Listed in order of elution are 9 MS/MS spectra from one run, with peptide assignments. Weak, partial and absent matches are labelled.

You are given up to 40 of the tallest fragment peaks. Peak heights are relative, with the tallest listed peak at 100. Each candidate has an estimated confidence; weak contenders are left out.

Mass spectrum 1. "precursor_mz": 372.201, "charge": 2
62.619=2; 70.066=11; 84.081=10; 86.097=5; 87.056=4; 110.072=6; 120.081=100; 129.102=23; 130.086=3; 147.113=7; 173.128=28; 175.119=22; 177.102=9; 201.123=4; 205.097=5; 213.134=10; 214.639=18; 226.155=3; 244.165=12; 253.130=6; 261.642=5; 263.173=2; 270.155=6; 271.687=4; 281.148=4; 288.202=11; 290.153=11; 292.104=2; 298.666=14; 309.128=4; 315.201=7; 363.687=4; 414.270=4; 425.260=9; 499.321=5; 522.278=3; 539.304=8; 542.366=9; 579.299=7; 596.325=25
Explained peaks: nothing assigned
First choice: not identified

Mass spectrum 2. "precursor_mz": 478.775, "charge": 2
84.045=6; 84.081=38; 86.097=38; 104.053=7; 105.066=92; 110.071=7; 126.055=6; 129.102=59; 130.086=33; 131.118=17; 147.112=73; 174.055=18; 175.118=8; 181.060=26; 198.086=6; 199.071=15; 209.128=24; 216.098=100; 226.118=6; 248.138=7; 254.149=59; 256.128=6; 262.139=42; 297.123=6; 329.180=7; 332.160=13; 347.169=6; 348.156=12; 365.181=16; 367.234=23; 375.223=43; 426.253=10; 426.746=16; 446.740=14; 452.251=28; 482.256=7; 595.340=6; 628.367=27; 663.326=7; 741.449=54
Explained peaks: nothing assigned
First choice: unknown

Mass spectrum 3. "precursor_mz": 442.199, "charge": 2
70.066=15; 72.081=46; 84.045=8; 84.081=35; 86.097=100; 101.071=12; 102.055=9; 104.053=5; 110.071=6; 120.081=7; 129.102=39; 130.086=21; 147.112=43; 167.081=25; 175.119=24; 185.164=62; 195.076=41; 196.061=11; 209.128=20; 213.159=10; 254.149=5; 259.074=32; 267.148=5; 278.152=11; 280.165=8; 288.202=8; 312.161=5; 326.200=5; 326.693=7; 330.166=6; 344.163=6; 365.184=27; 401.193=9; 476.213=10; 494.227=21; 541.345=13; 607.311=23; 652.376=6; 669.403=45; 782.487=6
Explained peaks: 147.112 is y1+ +K, 278.152 is y2+ +M, 365.184 is y3+ +S, 494.227 is y4+ +E, 607.311 is y5+ +I, 129.102 is y1-H2O+, 130.086 is y1-NH3+, 476.213 is y4-H2O+, 259.074 is b2-H2O+, 102.055 is a1+, 330.166 is IES internal, 84.045 is imm. E-H2O, 84.081 is imm. K-NH3, 86.097 is imm. L/I, 104.053 is imm. M
First choice: EM(+15.99)IESMK (0.95)

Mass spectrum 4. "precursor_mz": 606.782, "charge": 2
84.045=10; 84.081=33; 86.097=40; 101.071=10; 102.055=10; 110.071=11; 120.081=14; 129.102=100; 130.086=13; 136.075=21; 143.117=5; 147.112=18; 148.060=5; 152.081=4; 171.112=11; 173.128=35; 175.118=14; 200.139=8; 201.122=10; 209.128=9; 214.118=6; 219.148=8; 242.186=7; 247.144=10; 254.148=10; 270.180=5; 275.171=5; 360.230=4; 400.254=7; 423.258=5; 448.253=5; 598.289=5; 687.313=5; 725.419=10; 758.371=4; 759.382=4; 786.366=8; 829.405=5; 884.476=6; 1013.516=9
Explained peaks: nothing assigned
First choice: unknown

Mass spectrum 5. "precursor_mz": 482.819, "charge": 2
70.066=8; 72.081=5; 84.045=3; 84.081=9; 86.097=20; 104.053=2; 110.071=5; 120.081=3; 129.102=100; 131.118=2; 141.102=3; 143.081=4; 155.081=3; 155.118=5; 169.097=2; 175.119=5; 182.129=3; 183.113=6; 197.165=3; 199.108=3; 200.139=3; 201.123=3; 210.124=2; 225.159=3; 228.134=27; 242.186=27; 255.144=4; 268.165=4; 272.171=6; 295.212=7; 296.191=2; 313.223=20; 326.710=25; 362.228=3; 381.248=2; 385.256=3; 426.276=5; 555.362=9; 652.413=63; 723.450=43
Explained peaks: nothing assigned
First choice: unknown

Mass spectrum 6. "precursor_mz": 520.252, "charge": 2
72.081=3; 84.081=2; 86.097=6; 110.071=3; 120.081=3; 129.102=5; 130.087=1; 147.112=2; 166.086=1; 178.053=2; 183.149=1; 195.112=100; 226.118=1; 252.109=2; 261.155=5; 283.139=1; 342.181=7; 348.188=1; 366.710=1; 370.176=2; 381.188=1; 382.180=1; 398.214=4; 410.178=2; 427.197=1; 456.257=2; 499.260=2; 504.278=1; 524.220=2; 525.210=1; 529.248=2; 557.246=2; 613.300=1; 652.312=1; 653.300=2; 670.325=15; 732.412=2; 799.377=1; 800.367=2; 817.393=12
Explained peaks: nothing assigned
First choice: no peptide assigned

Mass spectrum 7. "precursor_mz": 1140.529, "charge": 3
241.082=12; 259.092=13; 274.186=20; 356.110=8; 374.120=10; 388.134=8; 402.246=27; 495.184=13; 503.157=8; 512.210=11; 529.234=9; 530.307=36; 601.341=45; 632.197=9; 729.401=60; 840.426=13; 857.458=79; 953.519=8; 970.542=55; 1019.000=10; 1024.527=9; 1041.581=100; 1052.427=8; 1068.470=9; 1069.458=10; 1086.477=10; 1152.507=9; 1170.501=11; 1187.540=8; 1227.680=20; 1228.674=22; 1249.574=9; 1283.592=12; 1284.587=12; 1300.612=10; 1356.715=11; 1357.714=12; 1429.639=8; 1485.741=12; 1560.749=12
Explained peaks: nothing assigned
First choice: unassigned

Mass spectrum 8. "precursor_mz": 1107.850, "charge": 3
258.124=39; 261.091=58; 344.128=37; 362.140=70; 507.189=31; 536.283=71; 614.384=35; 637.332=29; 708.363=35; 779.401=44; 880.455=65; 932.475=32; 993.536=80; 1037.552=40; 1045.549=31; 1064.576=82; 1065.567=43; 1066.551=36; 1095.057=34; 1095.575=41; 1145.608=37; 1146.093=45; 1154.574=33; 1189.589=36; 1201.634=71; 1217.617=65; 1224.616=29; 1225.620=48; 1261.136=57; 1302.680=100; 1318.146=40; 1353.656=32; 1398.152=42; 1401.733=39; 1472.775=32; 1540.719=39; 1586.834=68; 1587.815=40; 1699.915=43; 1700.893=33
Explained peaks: nothing assigned
First choice: no peptide assigned

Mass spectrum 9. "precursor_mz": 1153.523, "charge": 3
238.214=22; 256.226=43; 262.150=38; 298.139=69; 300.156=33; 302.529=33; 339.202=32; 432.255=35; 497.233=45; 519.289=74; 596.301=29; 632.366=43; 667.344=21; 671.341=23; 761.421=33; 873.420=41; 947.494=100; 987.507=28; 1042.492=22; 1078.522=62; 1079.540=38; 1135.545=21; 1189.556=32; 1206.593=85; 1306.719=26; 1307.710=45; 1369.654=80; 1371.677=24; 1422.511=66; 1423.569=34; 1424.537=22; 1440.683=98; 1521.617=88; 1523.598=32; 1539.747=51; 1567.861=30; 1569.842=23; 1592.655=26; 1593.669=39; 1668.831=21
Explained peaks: nothing assigned
First choice: no reliable match

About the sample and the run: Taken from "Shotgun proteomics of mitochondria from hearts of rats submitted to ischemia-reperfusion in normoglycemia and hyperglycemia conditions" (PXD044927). The biological material was derived from Rattus norvegicus. Study of how hyperglycemia affects heart sensitivity to ischemia-reperfusion. Isolated rat hearts were perfused ex vivo with normoglycemic or hyperglycemic Krebs-Henseleit buffer and submitted to ischemia-reperfusion, and cardiac mitochondria were analysed by label-free shotgun proteomics. Sample conditions: material: cardiac mitochondria; treatment: ex vivo ischemia-reperfusion; medium: hyperglycemic Krebs-Henseleit buffer. Proteins were digested with trypsin. Data acquired on Q Exactive HF.